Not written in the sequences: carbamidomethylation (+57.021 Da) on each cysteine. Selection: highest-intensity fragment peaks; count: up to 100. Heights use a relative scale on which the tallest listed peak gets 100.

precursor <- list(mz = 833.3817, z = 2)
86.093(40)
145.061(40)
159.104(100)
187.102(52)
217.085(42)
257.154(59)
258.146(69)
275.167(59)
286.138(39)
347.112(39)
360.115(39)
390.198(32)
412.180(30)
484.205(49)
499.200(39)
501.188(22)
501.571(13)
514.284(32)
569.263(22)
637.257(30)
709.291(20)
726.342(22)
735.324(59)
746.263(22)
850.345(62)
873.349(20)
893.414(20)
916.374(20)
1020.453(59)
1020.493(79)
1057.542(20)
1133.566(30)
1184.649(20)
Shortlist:
#1 SVSSGDLGIDTDEDQK	highly likely
Formula: C66H108N18O32
Calculated monoisotopic mass: 1664.7377 Da
Intensity explained: 29%
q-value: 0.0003
Measured neutral mass: 1664.749 Da
Residues whose order the peaks leave open: S1-L7, G8-I9, T11-E13, Q15-K16
Peak identities: 258.146 = y2-NH3+, 275.167 = y2+, 286.138 = int(GDL), 390.198 = y3+, 735.324 = y6+, 850.345 = y7+, 1020.453 = y9+

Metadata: Organism(s): Bacillus subtilis. Sample details: extract: phosphopeptide enrichment. Digestion of the proteins employed trypsin. Instrument used: TripleTOF 5600.